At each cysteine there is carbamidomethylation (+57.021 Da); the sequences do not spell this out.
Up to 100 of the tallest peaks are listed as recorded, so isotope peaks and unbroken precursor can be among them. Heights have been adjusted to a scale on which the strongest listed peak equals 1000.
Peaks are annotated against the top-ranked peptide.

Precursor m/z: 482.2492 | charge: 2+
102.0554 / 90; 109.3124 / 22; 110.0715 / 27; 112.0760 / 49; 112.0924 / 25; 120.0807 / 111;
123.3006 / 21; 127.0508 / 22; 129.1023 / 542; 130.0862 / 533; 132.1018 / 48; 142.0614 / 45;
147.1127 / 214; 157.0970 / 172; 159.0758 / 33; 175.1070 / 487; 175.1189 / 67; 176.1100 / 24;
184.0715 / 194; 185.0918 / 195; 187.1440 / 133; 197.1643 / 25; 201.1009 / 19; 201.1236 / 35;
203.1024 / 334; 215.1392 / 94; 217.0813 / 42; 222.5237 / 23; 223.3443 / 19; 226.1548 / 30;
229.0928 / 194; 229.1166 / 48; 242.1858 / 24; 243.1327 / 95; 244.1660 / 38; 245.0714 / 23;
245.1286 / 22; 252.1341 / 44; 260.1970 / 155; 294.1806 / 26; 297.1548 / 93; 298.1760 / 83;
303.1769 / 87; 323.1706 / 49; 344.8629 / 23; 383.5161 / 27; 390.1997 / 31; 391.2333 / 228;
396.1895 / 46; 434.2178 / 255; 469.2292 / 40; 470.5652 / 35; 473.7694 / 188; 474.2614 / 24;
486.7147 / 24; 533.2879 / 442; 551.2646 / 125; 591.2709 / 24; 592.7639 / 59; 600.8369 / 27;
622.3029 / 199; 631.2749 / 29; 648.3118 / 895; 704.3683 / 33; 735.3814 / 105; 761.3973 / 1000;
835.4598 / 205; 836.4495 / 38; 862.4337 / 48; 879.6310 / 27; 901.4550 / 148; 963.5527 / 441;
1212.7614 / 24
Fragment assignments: [(761.40, "y6"), (648.31, "y5"), (175.11, "a2"), (533.29, "y4"), (203.10, "b2"), (434.22, "y3"), (185.09, "b2-H2O"), (187.14, "TL-CO internal"), (215.14, "TL internal"), (303.18, "y2"), (298.18, "b3-H2O"), (175.12, "y1"), (229.12, "LD internal"), (201.12, "LD-CO internal"), (176.11, "a2 isotope")]
Peptide: TTLDVMQR 0.99
Mods: none | Chemical formula: C39H70N12O14S | Theoretical neutral mass: 962.4855 Da | Share of listed intensity explained: 44% | Precursor neutral mass: 962.484 Da | Order taken from the database: none

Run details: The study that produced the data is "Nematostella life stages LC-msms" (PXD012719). Source species: Nematostella vectensis. Peptides were produced with trypsin as the protease. Acquisition was done on Q Exactive. Processing: isotope clusters collapsed and converted to charge 1; other peaks left as measured.